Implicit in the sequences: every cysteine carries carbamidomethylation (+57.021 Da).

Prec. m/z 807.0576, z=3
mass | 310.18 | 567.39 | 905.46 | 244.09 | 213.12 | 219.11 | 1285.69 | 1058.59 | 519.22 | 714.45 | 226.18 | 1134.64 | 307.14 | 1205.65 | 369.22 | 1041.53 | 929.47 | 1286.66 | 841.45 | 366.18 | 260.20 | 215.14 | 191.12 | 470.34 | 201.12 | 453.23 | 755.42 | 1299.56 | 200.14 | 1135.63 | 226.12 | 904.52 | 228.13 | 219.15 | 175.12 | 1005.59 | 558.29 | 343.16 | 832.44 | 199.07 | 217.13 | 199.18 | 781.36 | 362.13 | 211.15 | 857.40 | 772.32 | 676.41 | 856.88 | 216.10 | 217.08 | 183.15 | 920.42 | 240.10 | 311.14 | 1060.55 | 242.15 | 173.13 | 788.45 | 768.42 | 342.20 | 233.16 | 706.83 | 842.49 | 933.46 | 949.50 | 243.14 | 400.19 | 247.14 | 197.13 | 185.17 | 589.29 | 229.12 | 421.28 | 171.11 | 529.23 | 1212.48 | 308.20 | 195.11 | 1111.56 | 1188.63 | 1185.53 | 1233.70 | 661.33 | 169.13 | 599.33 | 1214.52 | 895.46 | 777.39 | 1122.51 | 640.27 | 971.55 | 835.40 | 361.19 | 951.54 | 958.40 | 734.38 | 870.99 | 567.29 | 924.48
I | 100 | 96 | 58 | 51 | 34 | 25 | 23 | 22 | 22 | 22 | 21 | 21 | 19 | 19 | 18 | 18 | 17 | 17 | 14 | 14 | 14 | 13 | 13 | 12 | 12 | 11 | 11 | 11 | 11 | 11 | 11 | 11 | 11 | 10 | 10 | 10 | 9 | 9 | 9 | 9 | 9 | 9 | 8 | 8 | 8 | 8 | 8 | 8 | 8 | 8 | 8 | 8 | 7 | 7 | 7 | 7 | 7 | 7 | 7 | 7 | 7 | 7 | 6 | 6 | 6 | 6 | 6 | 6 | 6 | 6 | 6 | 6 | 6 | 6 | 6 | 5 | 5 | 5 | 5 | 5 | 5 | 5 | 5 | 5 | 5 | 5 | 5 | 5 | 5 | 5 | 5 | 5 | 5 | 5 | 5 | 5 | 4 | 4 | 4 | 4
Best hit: DQVGEENWQQFSEQFPPILK, 0.99
Elemental formula: C110H159N27O35 | Calculated monoisotopic mass: 2418.1492 Da | Precursor mass error: +0.7 ppm | Bond coverage: 13 of 19 | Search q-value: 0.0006 | Taxon: Danio rerio | Measured neutral mass: 2418.151 Da | Residues the ladder does not order: D1-Q2, E6-N7, E13-Q14, P17-I18, L19-K20
Fragment annotation:
m/z 260.20: y2
m/z 470.34: y4
m/z 567.39: y5
m/z 714.45: y6
m/z 971.55: y8
m/z 1058.59: y9
m/z 1205.65: y10
m/z 244.09: b2
m/z 343.16: b3
m/z 400.19: b4
m/z 529.23: b5
m/z 772.32: b7
m/z 958.40: b8
m/z 1214.52: b10
m/z 1188.63: y10-NH3
m/z 640.27: b6-H2O
m/z 216.10: a2
m/z 308.20: int(PPI)
m/z 421.28: int(PPIL)

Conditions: Sample source (organism): Danio rerio. Sample conditions: material: regenerating mandible tissue. Proteins were subjected to digestion with trypsin. MS used: Q Exactive HF. These are deconvoluted peaks, so an ion of higher charge, the precursor included, can appear at its 1+ m/z.